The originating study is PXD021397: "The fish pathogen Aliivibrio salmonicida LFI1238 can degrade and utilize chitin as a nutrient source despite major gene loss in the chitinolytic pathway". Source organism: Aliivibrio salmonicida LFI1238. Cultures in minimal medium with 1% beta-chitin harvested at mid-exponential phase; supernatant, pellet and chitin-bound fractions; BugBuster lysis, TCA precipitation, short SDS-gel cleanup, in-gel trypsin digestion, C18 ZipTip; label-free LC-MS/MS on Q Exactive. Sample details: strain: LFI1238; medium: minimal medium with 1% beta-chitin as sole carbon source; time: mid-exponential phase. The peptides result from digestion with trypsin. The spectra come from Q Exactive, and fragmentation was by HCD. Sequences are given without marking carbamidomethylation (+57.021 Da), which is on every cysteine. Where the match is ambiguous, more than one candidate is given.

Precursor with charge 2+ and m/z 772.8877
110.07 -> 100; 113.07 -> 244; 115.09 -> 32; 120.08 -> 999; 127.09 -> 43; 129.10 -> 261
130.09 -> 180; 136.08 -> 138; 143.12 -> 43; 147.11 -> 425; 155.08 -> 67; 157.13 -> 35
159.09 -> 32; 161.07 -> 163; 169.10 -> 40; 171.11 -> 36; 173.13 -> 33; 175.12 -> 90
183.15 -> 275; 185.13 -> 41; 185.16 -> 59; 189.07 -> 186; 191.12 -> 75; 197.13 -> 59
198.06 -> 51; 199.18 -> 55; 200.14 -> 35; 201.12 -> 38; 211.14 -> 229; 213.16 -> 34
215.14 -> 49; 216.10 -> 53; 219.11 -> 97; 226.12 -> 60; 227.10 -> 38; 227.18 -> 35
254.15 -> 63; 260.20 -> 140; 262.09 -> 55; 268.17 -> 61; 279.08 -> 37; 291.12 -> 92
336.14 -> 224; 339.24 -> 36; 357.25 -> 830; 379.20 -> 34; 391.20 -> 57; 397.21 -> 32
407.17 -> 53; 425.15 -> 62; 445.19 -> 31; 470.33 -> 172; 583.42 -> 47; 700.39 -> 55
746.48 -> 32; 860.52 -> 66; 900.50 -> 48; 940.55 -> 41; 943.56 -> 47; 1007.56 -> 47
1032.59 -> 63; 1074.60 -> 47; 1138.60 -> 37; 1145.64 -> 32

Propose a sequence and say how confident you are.
GMFAMM[Oxidation]NYLLPLK (confidence 98%)

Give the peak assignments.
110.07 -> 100 unassigned; 113.07 -> 244 unassigned; 115.09 -> 32 unassigned; 120.08 -> 999 F immonium; 127.09 -> 43 unassigned; 129.10 -> 261 y1-H2O
130.09 -> 180 y1-NH3; 136.08 -> 138 Y immonium; 143.12 -> 43 unassigned; 147.11 -> 425 y1; 155.08 -> 67 unassigned; 157.13 -> 35 unassigned
159.09 -> 32 unassigned; 161.07 -> 163 a2; 169.10 -> 40 unassigned; 171.11 -> 36 unassigned; 173.13 -> 33 unassigned; 175.12 -> 90 unassigned
183.15 -> 275 int. LP-CO; 185.13 -> 41 unassigned; 185.16 -> 59 unassigned; 189.07 -> 186 b2; 191.12 -> 75 int. FA-CO; 197.13 -> 59 unassigned
198.06 -> 51 unassigned; 199.18 -> 55 int. LL-CO; 200.14 -> 35 unassigned; 201.12 -> 38 unassigned; 211.14 -> 229 int. LP; 213.16 -> 34 unassigned
215.14 -> 49 unassigned; 216.10 -> 53 unassigned; 219.11 -> 97 int. FA; 226.12 -> 60 unassigned; 227.10 -> 38 unassigned; 227.18 -> 35 int. LL
254.15 -> 63 unassigned; 260.20 -> 140 y2; 262.09 -> 55 int. M[Oxidation]N; 268.17 -> 61 unassigned; 279.08 -> 37 int. MM[Oxidation]; 291.12 -> 92 unassigned
336.14 -> 224 b3; 339.24 -> 36 y3-H2O; 357.25 -> 830 y3; 379.20 -> 34 unassigned; 391.20 -> 57 int. NYL; 397.21 -> 32 unassigned
407.17 -> 53 b4; 425.15 -> 62 int. M[Oxidation]NY; 445.19 -> 31 unassigned; 470.33 -> 172 y4; 583.42 -> 47 y5; 700.39 -> 55 unassigned
746.48 -> 32 y6; 860.52 -> 66 y7; 900.50 -> 48 unassigned; 940.55 -> 41 unassigned; 943.56 -> 47 y8-CH4SO; 1007.56 -> 47 y8
1032.59 -> 63 unassigned; 1074.60 -> 47 y9-CH4SO; 1138.60 -> 37 y9; 1145.64 -> 32 y10-CH4SO

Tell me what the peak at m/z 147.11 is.
m/z 147.11 represents y1, namely the last residue (K), charge 1+.

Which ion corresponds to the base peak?
m/z 120.08 is F immonium: the immonium ion of phenylalanine.

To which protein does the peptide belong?
Phosphoenolpyruvate carboxykinase (ATP) (pckA, B6EGP7), residues 214 to 226.